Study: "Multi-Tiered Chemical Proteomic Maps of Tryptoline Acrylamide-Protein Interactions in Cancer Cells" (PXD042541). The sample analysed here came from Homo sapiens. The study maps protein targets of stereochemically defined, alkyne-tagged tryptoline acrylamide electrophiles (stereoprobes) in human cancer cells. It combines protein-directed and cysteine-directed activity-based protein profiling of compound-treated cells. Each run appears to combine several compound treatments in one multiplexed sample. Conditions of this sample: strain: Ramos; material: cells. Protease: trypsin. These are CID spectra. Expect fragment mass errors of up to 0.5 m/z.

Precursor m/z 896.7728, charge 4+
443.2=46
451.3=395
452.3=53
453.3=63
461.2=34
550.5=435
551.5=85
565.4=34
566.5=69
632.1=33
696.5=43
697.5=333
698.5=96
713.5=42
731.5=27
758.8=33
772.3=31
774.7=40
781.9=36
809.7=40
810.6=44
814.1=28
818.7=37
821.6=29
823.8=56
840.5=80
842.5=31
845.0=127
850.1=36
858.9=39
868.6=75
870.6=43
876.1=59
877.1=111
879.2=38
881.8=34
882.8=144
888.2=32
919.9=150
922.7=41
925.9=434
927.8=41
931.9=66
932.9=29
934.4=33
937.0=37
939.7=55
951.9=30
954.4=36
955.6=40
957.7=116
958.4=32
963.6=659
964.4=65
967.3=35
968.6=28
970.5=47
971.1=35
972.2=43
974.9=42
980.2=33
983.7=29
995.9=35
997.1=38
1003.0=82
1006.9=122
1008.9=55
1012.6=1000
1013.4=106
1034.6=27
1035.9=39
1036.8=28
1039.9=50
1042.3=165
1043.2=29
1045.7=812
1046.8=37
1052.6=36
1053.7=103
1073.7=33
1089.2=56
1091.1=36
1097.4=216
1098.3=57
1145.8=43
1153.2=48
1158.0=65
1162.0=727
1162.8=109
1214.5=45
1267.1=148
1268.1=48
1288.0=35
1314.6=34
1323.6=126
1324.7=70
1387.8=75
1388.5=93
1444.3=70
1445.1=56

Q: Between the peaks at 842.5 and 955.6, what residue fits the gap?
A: Delta = 113.1; match: leucine or isoleucine (L/I) (residue mass 113.1).

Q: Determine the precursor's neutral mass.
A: The m/z less the proton mass (1.00728), all multiplied by 4, is 3583.062 Da.

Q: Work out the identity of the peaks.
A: 451.3 [y1 +K[TMTpro]], 550.5 [y2 +V], 697.5 [y3 +F], 810.6 [y4 +L], 939.7 [y5 +E], 1052.6 [y6 +I], 1042.3 [y19³⁺], 461.2 [b4], 842.5 [b8], 955.6 [b9 +L], 1097.4 [b14²⁺], 1162.0 [b15²⁺ +E], 1267.1 [b17²⁺ +PL], 845.0 [b17³⁺], 1323.6 [b18²⁺ +I], 882.8 [b18³⁺], 925.9 [b19³⁺ +E], 963.6 [b20³⁺ +L], 1012.6 [b21³⁺ +F], 1045.7 [b22³⁺ +V], 452.3 [y1 13C], 551.5 [y2 13C], 698.5 [y3 13C]

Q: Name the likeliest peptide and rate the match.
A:
#1 [Acetyl]-ALSM[Oxidation]PLNGLK[TMTpro]EEDK[TMTpro]EPLIELFVK[TMTpro] (confident, 99%)

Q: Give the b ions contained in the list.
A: b4, b8, b9, b14, b15, b17, b18, b19, b20, b21 and b22.

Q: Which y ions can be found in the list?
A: y1, y2, y3, y4, y5, y6 and y19.

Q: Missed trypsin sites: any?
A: The number of missed sites is 2: after K10 and K14.

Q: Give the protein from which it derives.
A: Chloride intracellular channel protein 4 (CLIC4, Q9Y696), residues 2 to 24.